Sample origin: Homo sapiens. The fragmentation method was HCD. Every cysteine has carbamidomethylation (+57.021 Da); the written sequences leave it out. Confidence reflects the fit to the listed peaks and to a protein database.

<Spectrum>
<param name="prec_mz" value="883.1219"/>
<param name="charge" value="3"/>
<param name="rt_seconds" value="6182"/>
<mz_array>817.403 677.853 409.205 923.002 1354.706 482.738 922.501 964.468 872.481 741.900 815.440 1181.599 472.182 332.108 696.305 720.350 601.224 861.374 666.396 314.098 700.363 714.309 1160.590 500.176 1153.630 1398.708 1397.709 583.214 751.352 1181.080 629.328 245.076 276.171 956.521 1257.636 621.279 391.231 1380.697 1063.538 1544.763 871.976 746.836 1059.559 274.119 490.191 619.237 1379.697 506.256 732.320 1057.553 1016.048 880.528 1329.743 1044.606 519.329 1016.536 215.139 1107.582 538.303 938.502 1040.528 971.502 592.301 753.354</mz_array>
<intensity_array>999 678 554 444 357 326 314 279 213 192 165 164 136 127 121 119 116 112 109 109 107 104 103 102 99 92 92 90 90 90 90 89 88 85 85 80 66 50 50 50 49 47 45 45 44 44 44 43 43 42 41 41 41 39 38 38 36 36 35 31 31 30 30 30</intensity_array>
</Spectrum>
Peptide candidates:
1. ASKEDSWTLFKPPPVFPVDNSSAK, probability 0.99
Mods: none | Molecular formula: C122H183N29O37 | Theoretical neutral mass: 2646.3330 Da | Mass error: +4.1 ppm | Matched intensity: 68% | Bonds covered: 14 of 23 | From protein: FMR1-interacting protein NUFIP2 (NUFIP2, Q7Z417) | Location: 328-351 | Stretches of unproven order: A1-K3, E4-W7, N20-K24
Ions assigned: 506.256 = y5; 621.279 = y6; 720.350 = y7; 817.403 = y8; 409.205 = y8++; 964.468 = y9; 482.738 = y9++; 1063.538 = y10; 1160.590 = y11; 1257.636 = y12; 629.328 = y12++; 1354.706 = y13; 677.853 = y13++; 741.900 = y14++; 815.440 = y15++; 871.976 = y16++; 922.501 = y17++; 1181.080 = y21++; 215.139 = internal TL; 245.076 = internal ED; 274.119 = internal SW; 276.171 = internal FK; 314.098 = internal EDS-H2O; 332.108 = internal EDS; 391.231 = internal PPPV; 490.191 = internal DSWT; 538.303 = internal PPPVF; 923.002 = y17++ 13C